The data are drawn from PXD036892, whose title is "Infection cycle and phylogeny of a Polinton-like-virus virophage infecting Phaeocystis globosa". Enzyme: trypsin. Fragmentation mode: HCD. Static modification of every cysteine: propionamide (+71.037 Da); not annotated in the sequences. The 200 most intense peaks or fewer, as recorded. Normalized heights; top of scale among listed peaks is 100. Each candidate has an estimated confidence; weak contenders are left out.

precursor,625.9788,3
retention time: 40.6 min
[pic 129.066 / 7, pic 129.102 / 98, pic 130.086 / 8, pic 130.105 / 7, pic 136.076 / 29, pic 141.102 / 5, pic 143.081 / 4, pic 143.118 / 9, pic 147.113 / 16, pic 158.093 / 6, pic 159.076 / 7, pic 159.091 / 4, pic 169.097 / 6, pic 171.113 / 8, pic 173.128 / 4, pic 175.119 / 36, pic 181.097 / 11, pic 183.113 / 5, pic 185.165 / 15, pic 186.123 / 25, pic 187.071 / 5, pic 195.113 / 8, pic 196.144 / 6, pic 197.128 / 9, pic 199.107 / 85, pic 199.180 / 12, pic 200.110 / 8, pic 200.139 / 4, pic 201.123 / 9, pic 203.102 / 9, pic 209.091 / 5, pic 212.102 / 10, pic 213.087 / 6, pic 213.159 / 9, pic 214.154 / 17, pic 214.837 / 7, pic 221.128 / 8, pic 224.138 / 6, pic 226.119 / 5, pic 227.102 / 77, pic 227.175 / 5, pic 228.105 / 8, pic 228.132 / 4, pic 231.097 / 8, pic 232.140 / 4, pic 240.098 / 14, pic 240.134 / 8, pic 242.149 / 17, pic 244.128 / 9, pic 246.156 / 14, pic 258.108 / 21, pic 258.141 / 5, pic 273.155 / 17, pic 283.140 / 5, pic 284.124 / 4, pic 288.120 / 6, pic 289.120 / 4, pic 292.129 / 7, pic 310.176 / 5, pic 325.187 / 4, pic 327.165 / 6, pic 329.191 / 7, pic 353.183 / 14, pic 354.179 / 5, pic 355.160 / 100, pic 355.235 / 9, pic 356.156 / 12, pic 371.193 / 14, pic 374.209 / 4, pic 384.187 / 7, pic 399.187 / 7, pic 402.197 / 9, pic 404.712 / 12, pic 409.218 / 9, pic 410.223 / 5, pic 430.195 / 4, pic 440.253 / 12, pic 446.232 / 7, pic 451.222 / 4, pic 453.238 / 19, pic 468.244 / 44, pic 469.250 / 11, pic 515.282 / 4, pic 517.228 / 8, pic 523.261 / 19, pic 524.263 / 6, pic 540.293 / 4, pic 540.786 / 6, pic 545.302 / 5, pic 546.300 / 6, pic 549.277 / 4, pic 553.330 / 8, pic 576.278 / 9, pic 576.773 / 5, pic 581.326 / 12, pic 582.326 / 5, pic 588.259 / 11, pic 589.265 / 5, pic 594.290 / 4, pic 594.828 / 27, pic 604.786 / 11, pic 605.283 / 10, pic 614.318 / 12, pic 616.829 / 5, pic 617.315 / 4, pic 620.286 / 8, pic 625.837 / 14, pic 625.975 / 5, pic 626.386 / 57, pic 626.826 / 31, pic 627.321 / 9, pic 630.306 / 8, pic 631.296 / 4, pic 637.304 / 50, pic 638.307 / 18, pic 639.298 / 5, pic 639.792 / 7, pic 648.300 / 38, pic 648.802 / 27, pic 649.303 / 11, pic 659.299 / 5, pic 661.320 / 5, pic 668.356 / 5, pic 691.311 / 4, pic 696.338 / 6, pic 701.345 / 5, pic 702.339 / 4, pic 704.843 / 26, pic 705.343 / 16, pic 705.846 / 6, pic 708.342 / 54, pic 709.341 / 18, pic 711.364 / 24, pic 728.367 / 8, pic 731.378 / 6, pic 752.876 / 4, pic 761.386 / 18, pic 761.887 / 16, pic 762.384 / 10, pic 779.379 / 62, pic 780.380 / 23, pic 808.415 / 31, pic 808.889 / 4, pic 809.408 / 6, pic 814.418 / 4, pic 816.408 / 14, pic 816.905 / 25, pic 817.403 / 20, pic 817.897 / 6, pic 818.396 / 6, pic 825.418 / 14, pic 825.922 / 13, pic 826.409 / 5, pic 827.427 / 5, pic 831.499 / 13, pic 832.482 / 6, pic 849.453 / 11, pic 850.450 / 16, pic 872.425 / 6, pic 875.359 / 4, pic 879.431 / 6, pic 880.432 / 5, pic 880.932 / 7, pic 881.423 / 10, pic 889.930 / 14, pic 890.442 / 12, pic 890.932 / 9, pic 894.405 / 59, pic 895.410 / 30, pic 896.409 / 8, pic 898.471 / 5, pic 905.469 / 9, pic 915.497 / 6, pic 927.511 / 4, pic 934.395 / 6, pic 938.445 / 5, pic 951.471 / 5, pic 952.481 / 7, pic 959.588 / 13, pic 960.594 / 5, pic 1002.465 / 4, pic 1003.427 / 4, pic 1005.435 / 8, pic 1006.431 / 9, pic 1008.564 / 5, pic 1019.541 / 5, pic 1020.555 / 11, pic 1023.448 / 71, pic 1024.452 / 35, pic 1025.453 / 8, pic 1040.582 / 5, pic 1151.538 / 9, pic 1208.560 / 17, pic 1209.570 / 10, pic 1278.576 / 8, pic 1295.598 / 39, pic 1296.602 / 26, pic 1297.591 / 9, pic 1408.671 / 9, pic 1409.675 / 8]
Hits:
1. PEQLISGKEDAANNYAR [firm, 99%]
Modifications: none; Elemental formula: C79H126N24O29; Monoisotopic mass: 1874.9123 Da; Bonds covered: 16 of 16; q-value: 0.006; Observed mass: 1874.915 Da; Cleavage: one end was not made by the enzyme; Residues the ladder does not order: none
Annotated peaks: imm Y at 136.076 | AA internal at 143.081 | y1-NH3+ at 158.093 | DA-CO internal at 159.076 | IS-CO internal at 173.128 | y1+ at 175.119 | IS-H2O internal at 183.113 | GK internal at 186.123 | DA internal at 187.071 | a2+ at 199.107 | LI-CO internal at 199.180 | a2+ M+1 at 200.110 | IS internal at 201.123 | b2-H2O+ at 209.091 | QL-CO internal at 214.154 | b2+ at 227.102 | LI internal at 227.175 | b2+ M+1 at 228.105 | EQ-H2O internal at 240.098 | QL internal at 242.149 | y2+ at 246.156 | EQ internal at 258.108 | SGK internal at 273.155 | a3+ at 327.165 | EQL-H2O internal at 353.183 | b3+ at 355.160 | QLI internal at 355.235 | EQL internal at 371.193 | SGKE internal at 402.197 | y3+ at 409.218 | y3+ M+1 at 410.223 | GKED internal at 430.195 | a4+ at 440.253 | b4-NH3+ at 451.222 | b4+ at 468.244 | b4+ M+1 at 469.250 | y4+ at 523.261 | y4+ M+1 at 524.263 | b10++ at 549.277 | a5+ at 553.330 | y10++ at 576.278 | b5+ at 581.326 | b5+ M+1 at 582.326 | y11++ at 604.786 | y11++ M+1 at 605.283 | precursor+++ at 625.975 | y5+ at 637.304 | y5+ M+1 at 638.307 | y12-H2O++ at 639.298 | y12-NH3++ at 639.792 | y12++ at 648.300 | y12++ M+1 at 648.802 | y12++ M+2 at 649.303 | b6+ at 668.356 | y6-NH3+ at 691.311 | y13++ at 704.843 | y13++ M+1 at 705.343 | y13++ M+2 at 705.846 | y6+ at 708.342 | y6+ M+1 at 709.341 | y14-NH3++ at 752.876 | y14++ at 761.386 | y14++ M+1 at 761.887 | y14++ M+2 at 762.384 | y7+ at 779.379 | y7+ M+1 at 780.380 | y15-H2O++ at 816.408 | y15-NH3++ at 816.905 | y15-NH3++ M+1 at 817.403 | y15++ at 825.418 | y15++ M+1 at 825.922 | y16-H2O++ at 880.932 | y16-NH3++ at 881.423 | y16++ at 889.930 | y8+ at 894.405 | y8+ M+1 at 895.410 | y8+ M+2 at 896.409 | y9-H2O+ at 1005.435 | y9-H2O+ M+1 at 1006.431 | y9+ at 1023.448 | y9+ M+1 at 1024.452 | y9+ M+2 at 1025.453 | y10+ at 1151.538 | y11+ at 1208.560 | y11+ M+1 at 1209.570 | y12-NH3+ at 1278.576 | y12+ at 1295.598 | y12+ M+1 at 1296.602 | y13+ at 1408.671 | y13+ M+1 at 1409.675